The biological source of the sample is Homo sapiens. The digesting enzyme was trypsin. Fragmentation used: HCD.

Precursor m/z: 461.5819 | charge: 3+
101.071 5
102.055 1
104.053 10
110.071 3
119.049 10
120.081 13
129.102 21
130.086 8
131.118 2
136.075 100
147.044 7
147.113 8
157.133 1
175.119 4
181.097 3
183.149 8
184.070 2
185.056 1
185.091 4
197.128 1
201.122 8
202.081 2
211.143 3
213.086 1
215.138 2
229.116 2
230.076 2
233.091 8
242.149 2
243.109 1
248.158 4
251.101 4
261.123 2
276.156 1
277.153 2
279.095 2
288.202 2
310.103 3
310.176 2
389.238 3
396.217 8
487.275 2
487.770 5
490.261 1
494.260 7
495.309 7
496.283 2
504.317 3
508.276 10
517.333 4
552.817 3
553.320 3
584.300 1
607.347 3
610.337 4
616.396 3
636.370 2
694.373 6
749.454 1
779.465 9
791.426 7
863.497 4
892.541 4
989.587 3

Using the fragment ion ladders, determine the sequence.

A precursor at m/z 461.5819 with charge 3+ means a neutral mass of 1381.724 Da.

y series, C-terminal end first, starting from the mass of water plus a proton (19.018):
y1 147.113: +128.095 = K
y2 276.156: +129.043 = E
y3 389.238: +113.082 = L/I
y4 517.333: +128.095 = K
y5 616.396: +99.063 = V
y6 779.465: +163.069 = Y
y7 892.541: +113.076 = L/I
y8 989.587: +97.046 = P
What is left from the last y ion to MH+: 393.14 = unidentified residues

The steps fix <393.14>PLYVKLEK, where a mass stands for residues that they leave open. L stands for leucine or isoleucine, which have the same mass.

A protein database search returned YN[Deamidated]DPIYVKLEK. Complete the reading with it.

393.14 = YN[Deamidated]D (calculated 393.117)
Peptide mass: 1381.713 Da (calculated).

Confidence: 85%
Ions assigned: 102.055 is immonium E | 129.102 is y1-18 | 130.086 is y1-17 | 136.075 is immonium Y | 147.113 is y1 | 183.149 is internal-PI-28 | 185.091 is internal-DP-28 | 211.143 is internal-PI | 213.086 is internal-DP | 251.101 is a2 | 276.156 is y2 | 277.153 is internal-IY | 279.095 is b2 | 389.238 is y3 | 495.309 is y8(2+) | 504.317 is internal-IYVK | 517.333 is y4 | 552.817 is y9(2+) | 553.320 is y9(2+) iso1 | 610.337 is y10(2+) | 616.396 is y5 | 779.465 is y6 | 892.541 is y7 | 989.587 is y8
Probable co-eluting peptide: YDLQNLKPYTK [z=3] - 248.158 is y2 | 508.276 is y4 | 636.370 is y5 | 749.454 is y6 | 863.497 is y7